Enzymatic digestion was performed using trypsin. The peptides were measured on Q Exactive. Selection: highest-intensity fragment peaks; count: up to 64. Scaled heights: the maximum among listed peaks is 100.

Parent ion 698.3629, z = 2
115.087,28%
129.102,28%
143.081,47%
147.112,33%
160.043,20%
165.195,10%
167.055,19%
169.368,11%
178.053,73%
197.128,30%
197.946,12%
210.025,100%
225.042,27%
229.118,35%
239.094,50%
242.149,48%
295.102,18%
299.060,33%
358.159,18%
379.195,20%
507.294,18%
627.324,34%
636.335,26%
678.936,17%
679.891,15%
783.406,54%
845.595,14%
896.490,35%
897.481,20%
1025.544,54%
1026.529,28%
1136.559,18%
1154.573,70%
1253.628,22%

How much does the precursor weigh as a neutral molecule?
1394.711 Da, obtained as 2 × (m/z − 1.00728).

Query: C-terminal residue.
Lysine, symbol K.

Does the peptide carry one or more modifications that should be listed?
Modifications to report: none.

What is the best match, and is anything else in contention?
AAVEELFEKTMK
Match probability: 0.99

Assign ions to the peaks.
115.087 a2, 129.102 y1-H2O, 143.081 b2, 147.112 y1, 229.118 int. VE, 242.149 b3, 358.159 int. VEE, 507.294 y4, 627.324 y10 2+, 636.335 y5, 783.406 y6, 896.490 y7, 1136.559 y9-H2O, 1154.573 y9

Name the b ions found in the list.
b2 and b3.